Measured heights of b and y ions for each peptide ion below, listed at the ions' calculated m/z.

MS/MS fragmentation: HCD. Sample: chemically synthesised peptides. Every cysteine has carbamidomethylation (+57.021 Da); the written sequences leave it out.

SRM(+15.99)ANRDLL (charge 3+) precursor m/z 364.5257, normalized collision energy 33
122.574 1 b2++
132.102 22 y1
196.092 6 b3++
231.610 1 b4++
244.140 12 b2
245.186 1 y2
366.682 3 b6++
391.176 7 b3
424.196 100 b7++
462.213 4 b4
480.738 3 b8++
516.314 5 y4
576.256 1 b5
630.357 3 y5
701.394 1 y6

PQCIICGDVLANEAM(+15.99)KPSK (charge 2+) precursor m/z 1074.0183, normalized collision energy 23
226.119 22 b2
331.198 47 y3
386.149 24 b3
499.233 60 b4
612.317 62 b5
772.348 28 b6
806.408 14 y7
920.451 25 y8
944.396 43 b8
961.463 100 y17++
991.488 52 y9
1025.492 36 y18++
1043.465 40 b9
1104.572 36 y10
1156.549 34 b10
1203.640 51 y11
1227.586 15 b11
1375.689 54 y13
1470.672 17 b13
1535.719 86 y14
1648.803 45 y15
1816.839 35 b16

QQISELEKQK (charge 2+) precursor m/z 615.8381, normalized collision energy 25
147.113 32 y1
257.124 59 b2
275.171 9 y2
370.208 10 b3
403.266 36 y3
431.237 7 y7++
487.779 20 y8++
532.309 21 y4
542.785 9 b9++
551.809 10 y9++
645.393 29 y5
774.436 22 y6
828.410 6 b7
861.468 95 y7
974.552 100 y8

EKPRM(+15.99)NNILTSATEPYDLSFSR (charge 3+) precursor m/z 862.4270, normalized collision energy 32
175.119 5 y1
258.145 4 b2
262.151 3 y2
355.198 1 b3
409.219 3 y3
443.714 8 b7++
444.217 5 y7++
492.743 16 y8++
496.251 12 y4
500.256 15 b8++
511.299 1 b4
556.798 10 b9++
607.322 6 b10++
609.336 32 y5
650.838 3 b11++
686.356 4 b12++
724.362 14 y6
736.880 2 b13++
772.377 1 b6
801.401 2 b14++
886.420 4 b7
887.426 13 y7
984.479 100 y8
999.504 6 b8
1112.588 6 b9
1113.521 17 y9
1164.568 2 y20++
1213.636 2 b10
1214.569 28 y10
1285.606 8 y11
1371.705 2 b12
1372.638 13 y12
1473.686 16 y13
1586.770 4 y14
1601.795 2 b14

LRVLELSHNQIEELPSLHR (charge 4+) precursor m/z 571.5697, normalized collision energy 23
175.119 1 y1
305.177 56 y5++
312.178 2 y2
361.719 8 y6++
397.560 1 b10+++
425.262 3 y3
435.254 1 b11+++
474.785 1 b8++
478.268 4 b12+++
490.762 1 y8++
512.294 8 y4
521.283 6 b13+++
531.806 1 b9++
558.297 1 y14+++
558.977 2 b14+++
591.328 2 b15+++
595.836 10 b10++
609.347 66 y5
652.378 16 b11++
668.354 2 y11++
703.720 2 b18+++
716.899 18 b12++
722.431 2 y6
736.884 1 y12++
781.420 100 b13++
811.504 1 b7
837.962 35 b14++
851.473 2 y7
980.516 1 y8

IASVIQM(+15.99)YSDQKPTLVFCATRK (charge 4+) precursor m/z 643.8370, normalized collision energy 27
147.113 3 y1
185.128 54 b2
272.160 13 b3
371.229 12 b4
391.703 8 y6++
475.299 4 y4
483.606 2 y12+++
550.959 3 y14+++
596.829 18 y10++
635.329 18 y5
654.326 15 y16+++
660.876 5 y11++
697.012 37 y17+++
724.906 9 y12++
734.706 75 y18+++
767.729 23 y19+++
782.398 23 y6
796.740 100 y20+++
820.419 49 y21+++
825.935 18 y14++
881.466 8 y7
907.467 25 y15++
980.985 27 y16++
1045.014 23 y17++
1101.556 9 y18++
1192.651 7 y10

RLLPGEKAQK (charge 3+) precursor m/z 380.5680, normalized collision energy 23
147.113 22 y1
237.655 7 y4++
269.179 5 b5++
270.192 22 b2
346.208 15 y3
379.214 47 y7++
383.277 100 b3
474.303 13 y4
497.296 12 b9++
537.351 16 b5
660.367 22 y6
666.393 28 b6
757.420 16 y7

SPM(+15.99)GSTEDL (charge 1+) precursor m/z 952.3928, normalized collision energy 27
185.092 15 b2
332.127 13 b3
376.171 7 y3
389.149 69 b4
476.181 81 b5
477.219 16 y4
577.229 25 b6
621.273 14 y6
706.271 61 b7
768.308 39 y7
821.298 100 b8
865.361 45 y8

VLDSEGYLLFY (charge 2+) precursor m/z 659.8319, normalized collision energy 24
182.081 82 y1
213.160 21 b2
328.187 13 b3
329.150 100 y2
442.234 8 y3
544.261 4 b5
555.318 6 y4
764.346 14 b7
877.430 43 b8
990.514 73 b9
1137.583 26 b10

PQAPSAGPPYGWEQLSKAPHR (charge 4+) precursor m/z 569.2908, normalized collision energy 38
175.119 55 y1
226.119 54 b2
297.156 51 b3
409.231 71 y3
480.268 62 y4
481.241 20 b5
533.294 11 y9++
552.278 10 b6
555.955 15 y14+++
608.363 22 y5
609.299 100 b7
654.844 41 y11++
695.395 74 y6
736.376 35 y12++
784.902 79 y13++
808.479 32 y7
936.537 25 y8
1065.580 24 y9
1308.681 20 y11

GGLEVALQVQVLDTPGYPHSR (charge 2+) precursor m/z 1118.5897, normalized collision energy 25
357.177 19 b4
496.263 83 y4
527.282 24 b6
640.366 27 b7
768.425 31 b8
813.400 100 y7
867.493 43 b9
890.971 23 y16++
914.448 76 y8
940.505 25 y17++
995.552 31 b10
1029.475 28 y9
1094.620 24 b11
1142.559 67 y10
1207.704 25 b12
1241.627 32 y11
1369.686 63 y12
1423.779 21 b14
1468.754 76 y13
1596.813 39 y14
1780.934 34 y16

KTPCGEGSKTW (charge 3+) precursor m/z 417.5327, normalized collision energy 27
164.105 1 b3++
205.097 11 y1
230.150 25 b2
244.120 5 b4++
261.140 5 y4++
272.631 3 b5++
289.650 8 y5++
306.145 19 y2
327.203 10 b3
337.152 5 b6++
365.663 2 b7++
409.179 3 b8++
434.240 17 y3
462.698 3 y8++
473.227 1 b9++
487.233 17 b4
511.224 23 y9++
521.272 16 y4
523.750 2 b10++
544.255 28 b5
561.748 2 y10++
578.293 100 y5
673.297 5 b6
707.336 9 y6
730.319 1 b7
764.357 15 y7
817.351 2 b8
924.388 2 y8
945.446 1 b9

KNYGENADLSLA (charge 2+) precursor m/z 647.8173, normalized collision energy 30
203.139 76 y2
243.145 9 b2
290.171 10 y3
389.180 12 b7++
406.208 12 b3
446.693 34 b8++
463.230 5 b4
546.751 21 b10++
592.273 21 b5
706.315 22 b6
777.353 33 b7
892.380 100 b8
1005.464 44 b9
1092.496 99 b10

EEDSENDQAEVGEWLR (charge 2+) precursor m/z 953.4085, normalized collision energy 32
175.119 30 y1
259.092 11 b2
288.203 18 y2
374.119 5 b3
461.151 6 b4
474.282 36 y3
544.280 2 y9++
590.194 4 b5
603.325 9 y4
660.346 100 y5
704.237 2 b6
723.336 2 y12++
759.415 58 y6
819.264 4 b7
888.457 53 y7
947.322 2 b8
959.495 59 y8
1018.360 1 b9
1087.553 29 y9
1202.580 27 y10
1316.623 32 y11
1445.666 9 y12
1532.698 7 y13
1647.724 4 y14